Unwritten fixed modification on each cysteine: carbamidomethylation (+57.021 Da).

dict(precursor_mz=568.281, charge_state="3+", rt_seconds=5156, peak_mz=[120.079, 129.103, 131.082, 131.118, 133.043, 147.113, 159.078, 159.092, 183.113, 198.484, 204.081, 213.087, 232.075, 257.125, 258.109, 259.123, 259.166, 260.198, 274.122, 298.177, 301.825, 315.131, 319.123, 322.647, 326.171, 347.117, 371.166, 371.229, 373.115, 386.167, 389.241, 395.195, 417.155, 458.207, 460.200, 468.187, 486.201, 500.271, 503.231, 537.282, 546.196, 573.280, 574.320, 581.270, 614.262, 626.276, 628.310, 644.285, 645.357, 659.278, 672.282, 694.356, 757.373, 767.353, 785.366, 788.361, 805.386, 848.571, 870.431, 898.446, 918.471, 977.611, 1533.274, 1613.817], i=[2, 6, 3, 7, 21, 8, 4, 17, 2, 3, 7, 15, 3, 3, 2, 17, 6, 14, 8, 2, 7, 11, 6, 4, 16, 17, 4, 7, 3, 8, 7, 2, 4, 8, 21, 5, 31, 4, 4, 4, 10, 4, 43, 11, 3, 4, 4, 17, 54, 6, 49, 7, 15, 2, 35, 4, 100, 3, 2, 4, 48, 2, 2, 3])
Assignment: PDICWLLCAGQELK (prob. 0.99)
Formula: C75H119N19O22S2
Intensity explained: 82%
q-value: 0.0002
Organism: Sordaria macrospora
Neutral mass: 1701.821 Da
Residues whose order the peaks leave open: P1-D2, G10-Q11
Explained peaks: 805.39 is y7+, 645.36 is y6+, 672.28 is b5+, 918.47 is y8+, 574.32 is y5+, 785.37 is b6+, 486.20 is b4+, 460.20 is int(ICW), 133.04 is imm. C(cam), 644.29 is a5+, 347.12 is int(CW), 159.09 is imm. W, 326.17 is b3+, 213.09 is b2+, 757.37 is a6+, 260.20 is y2+, 315.13 is int(GQE), 147.11 is y1+, 274.12 is int(IC), 386.17 is int(AGQE), 458.21 is a4+, 371.23 is y3-H2O+, 204.08 is int(CA-CO), 389.24 is y3+, 319.12 is int(CW-CO), 129.10 is y1-H2O+, 468.19 is b4-H2O+, 788.36 is y7-NH3+, 417.16 is int(CAGQ), 500.27 is y4-NH3+, 898.45 is b7+, 232.08 is int(CA), 257.13 is int(AGQ), 298.18 is a3+, 258.11 is int(QE), 767.35 is b6-H2O+

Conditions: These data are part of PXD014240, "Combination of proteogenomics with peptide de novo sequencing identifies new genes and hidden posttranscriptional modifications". Sample source (organism): Sordaria macrospora. Experimental condition: strain: R19027 (wild type); genotype: wild type; genome: PRJNA391581; material: mycelium; time: 7 days; medium: BMM liquid medium; method: trypsin digestion, pH 8. The digesting enzyme was trypsin.